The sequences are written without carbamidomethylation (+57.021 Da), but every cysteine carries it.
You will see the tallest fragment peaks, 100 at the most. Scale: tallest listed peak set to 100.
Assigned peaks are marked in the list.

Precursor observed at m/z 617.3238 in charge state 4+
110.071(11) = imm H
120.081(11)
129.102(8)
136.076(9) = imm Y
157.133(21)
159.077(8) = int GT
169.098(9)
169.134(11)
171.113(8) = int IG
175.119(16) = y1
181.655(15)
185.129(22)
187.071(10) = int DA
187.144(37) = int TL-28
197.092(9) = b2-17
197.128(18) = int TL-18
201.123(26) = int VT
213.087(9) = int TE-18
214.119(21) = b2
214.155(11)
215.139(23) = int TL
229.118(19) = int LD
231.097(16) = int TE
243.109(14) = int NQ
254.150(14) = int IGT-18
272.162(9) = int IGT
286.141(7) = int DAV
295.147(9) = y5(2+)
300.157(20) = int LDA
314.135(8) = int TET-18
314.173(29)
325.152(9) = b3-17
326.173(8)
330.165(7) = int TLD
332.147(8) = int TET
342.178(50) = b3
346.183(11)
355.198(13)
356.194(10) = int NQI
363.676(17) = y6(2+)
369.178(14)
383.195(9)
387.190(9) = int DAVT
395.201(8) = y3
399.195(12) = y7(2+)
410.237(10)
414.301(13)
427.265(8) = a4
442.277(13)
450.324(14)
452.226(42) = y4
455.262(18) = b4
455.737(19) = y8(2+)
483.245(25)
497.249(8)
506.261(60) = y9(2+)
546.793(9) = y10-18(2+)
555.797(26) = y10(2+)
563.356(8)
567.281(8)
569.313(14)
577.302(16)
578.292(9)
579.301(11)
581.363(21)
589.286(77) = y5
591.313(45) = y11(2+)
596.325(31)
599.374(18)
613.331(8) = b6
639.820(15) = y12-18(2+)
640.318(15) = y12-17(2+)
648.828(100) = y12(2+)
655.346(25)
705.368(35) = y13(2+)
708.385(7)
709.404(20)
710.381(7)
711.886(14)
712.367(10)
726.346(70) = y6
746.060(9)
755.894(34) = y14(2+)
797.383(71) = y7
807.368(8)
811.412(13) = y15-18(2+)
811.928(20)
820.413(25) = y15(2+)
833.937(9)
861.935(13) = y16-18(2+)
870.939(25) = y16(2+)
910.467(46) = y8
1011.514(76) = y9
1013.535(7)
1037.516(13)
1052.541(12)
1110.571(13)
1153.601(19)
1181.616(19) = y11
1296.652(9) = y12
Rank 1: VNQIGTLTETLDAVTLAHHGGYR
Match probability: 99%
Alternative assignments: none found
Theoretical neutral mass: 2465.2663 Da; Bond coverage: 19 of 22; Taxon: Mycobacterium tuberculosis; Observed mass: 2465.266 Da
Looks chimeric with: LAEILGVTDDLLIHGNR (3+, m/z 617.01): 185.129 -> b2 | 314.173 -> b3 | 346.183 -> y3 | 483.245 -> y4 | 596.325 -> y5 | 1153.601 -> y10

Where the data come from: Sample organism: Mycobacterium tuberculosis H37Rv. Proteins were proteolysed with trypsin. The data come from Orbitrap Eclipse.